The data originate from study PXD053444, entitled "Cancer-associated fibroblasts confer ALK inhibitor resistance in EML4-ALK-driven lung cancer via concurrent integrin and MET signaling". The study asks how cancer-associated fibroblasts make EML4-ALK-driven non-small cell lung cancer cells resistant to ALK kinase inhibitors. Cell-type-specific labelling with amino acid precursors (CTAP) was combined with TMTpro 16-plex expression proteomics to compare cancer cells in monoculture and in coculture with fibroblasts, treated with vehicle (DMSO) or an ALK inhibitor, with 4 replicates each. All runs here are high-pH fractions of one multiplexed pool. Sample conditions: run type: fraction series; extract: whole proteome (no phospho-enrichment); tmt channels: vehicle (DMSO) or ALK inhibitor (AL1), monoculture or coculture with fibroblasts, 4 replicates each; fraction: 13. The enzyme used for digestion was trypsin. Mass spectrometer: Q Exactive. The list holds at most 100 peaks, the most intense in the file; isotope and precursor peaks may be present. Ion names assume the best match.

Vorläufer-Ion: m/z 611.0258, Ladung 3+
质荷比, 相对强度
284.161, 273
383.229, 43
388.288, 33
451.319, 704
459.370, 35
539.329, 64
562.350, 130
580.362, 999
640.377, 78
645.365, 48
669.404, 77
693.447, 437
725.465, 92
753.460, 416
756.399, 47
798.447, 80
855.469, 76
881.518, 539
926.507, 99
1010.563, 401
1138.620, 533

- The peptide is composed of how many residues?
  It has 13 residues.

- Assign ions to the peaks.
  - 451.319: y1
- 580.362: y2
- 693.447: y3
- 284.161: b3
- 383.229: b4
- 539.329: b5
- 640.377: b6
- 753.460: b7
- 881.518: b8
- 1010.563: b9
- 1138.620: b10
- 562.350: y2-H2O
- 725.465: a7

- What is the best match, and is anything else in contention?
  (+42.01)-AVAVRTLQEQLEK(+304.21)
Confidence: 99%

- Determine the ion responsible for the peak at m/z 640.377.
  What appears at m/z 640.377 is b6, namely the first 6 residues (AVAVRT), charge 1+.

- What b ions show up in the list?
  b3, b4, b5, b6, b7, b8, b9 and b10.

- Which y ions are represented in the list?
  y1, y2 and y3.